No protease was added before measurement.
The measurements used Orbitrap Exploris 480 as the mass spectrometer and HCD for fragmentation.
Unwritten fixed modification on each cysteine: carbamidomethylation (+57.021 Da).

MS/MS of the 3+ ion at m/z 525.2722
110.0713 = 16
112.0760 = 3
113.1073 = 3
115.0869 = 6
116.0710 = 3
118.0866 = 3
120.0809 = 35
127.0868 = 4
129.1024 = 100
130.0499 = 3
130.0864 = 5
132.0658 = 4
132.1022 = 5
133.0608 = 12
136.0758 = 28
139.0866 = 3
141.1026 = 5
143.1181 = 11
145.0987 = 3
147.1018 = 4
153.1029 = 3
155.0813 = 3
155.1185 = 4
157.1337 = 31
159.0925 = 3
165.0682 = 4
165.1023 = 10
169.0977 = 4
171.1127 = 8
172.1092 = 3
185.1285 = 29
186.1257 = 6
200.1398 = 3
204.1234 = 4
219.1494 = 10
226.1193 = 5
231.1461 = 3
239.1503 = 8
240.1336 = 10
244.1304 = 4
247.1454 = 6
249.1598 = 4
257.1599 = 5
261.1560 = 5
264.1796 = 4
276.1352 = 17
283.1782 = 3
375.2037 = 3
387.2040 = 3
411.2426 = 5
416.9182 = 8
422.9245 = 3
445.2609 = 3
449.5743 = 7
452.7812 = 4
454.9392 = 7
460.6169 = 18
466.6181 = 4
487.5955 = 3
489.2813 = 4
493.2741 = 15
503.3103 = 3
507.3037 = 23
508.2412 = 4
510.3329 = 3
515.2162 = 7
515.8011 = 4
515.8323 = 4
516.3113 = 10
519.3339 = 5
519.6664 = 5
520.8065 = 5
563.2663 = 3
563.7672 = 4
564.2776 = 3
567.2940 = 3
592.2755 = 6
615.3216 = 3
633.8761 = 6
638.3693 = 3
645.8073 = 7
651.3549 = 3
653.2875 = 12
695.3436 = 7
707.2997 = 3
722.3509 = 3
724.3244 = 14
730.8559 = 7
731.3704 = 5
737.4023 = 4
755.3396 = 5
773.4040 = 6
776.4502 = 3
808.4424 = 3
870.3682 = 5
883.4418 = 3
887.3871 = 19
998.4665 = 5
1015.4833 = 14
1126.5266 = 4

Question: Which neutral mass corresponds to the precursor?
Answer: It comes to 1572.795 Da, via (m/z − 1.00728) × 3.

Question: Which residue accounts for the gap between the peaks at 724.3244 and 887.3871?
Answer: Subtraction gives 163.0627, which matches the residue mass of tyrosine (Y) (163.0633).

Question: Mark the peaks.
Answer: 133.0608 = y1 +N, 653.2875 = y6, 724.3244 = y7 +A, 887.3871 = y8 +Y, 1015.4833 = y9 +K, 508.2412 = y9++, 645.8073 = y11++ +FQ, 695.3436 = y12++ +V, 730.8559 = y13++ +A, 185.1285 = b2 +IA, 707.2997 = y7-NH3, 870.3682 = y8-NH3, 998.4665 = y9-NH3, 1126.5266 = y10-NH3, 563.2663 = y10-H2O++, 563.7672 = y10-NH3++, 722.3509 = y13-NH3++, 157.1337 = a2, 257.1599 = internal AGK, 375.2037 = internal VFQ, 567.2940 = internal FQKY, 120.0809 = F immonium, 136.0758 = Y immonium

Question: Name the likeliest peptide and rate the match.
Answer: IAVFQKYAGKDGYN
Conf.: very strong
Not ruled out: n/a

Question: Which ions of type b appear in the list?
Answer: b2.